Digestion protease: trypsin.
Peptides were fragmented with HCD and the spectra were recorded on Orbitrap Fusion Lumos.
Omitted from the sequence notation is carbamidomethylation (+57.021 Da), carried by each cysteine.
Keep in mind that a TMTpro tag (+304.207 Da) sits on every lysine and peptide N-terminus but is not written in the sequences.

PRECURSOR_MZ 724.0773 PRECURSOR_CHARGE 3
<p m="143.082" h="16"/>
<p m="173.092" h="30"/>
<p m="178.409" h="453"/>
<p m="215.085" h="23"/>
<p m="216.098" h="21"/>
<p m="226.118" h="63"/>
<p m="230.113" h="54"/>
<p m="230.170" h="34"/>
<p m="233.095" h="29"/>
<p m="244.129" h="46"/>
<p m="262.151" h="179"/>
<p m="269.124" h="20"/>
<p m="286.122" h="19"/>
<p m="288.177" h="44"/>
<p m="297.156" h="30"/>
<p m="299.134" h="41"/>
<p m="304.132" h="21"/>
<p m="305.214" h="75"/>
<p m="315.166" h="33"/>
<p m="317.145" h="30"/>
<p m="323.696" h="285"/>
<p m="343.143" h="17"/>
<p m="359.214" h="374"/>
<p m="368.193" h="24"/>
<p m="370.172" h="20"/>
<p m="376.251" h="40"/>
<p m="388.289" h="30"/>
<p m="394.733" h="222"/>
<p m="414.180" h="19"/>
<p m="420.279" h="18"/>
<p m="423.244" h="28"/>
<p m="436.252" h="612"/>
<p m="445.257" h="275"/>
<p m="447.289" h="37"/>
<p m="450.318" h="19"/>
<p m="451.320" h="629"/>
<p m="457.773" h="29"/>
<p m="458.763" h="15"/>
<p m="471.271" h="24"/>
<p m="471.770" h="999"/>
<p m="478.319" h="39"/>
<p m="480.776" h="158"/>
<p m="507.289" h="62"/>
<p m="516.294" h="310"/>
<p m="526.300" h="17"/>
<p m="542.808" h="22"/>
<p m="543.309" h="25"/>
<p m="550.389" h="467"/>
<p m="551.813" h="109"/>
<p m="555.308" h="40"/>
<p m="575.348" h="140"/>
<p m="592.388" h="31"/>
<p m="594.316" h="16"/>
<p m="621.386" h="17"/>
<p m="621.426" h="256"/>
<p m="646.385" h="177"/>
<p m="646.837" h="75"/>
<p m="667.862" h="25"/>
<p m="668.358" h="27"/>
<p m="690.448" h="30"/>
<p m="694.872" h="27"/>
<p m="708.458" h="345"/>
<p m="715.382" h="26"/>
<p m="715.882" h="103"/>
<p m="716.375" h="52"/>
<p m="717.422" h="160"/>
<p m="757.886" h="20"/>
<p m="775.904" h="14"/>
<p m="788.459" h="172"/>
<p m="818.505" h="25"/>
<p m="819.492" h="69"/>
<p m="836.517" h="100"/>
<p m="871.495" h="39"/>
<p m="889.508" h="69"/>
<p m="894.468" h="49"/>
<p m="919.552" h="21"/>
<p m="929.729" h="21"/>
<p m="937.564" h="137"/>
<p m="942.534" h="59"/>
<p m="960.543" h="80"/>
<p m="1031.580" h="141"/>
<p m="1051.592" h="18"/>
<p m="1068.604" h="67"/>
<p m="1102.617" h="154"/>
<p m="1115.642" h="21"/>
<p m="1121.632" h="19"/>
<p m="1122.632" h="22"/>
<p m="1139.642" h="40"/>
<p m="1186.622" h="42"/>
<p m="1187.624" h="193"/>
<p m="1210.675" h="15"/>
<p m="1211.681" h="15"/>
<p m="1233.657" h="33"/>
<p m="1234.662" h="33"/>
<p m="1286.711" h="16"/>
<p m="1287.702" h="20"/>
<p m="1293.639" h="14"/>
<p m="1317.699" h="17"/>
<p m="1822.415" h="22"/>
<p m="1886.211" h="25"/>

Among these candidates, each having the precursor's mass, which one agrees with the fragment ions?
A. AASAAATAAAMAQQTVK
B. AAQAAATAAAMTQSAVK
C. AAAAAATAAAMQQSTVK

The peptide is AAQAAATAAAMTQSAVK (B). Matched b and y ions per candidate: 4 for A, 20 for B and 4 for C.

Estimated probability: 99%
Fragment matches: int. AAT-H2O = 226.12; int. AAT = 244.13; int. AMT-H2O = 286.12; int. TQS-H2O = 299.13; int. AMT = 304.13; whole tag = 305.21; int. AAAT = 315.17; int. TQS = 317.15; b1 = 376.25; b2 = 447.29; y1 = 451.32; y2 = 550.39; b3 = 575.35; y3 = 621.43; b4 = 646.39; y4-H2O = 690.45; y4 = 708.46; b5 = 717.42; b6 = 788.46; y5-H2O = 818.51; y5-NH3 = 819.49; y5 = 836.52; b7-H2O = 871.50; b7 = 889.51; y6-H2O = 919.55; y6 = 937.56; b8-H2O = 942.53; b8 = 960.54; b9 = 1031.58; y7 = 1068.60; b10 = 1102.62; y8-H2O = 1121.63; y8-H2O isotope = 1122.63; y8 = 1139.64; y9 = 1210.68; y9 isotope = 1211.68; b11 = 1233.66; b11 isotope = 1234.66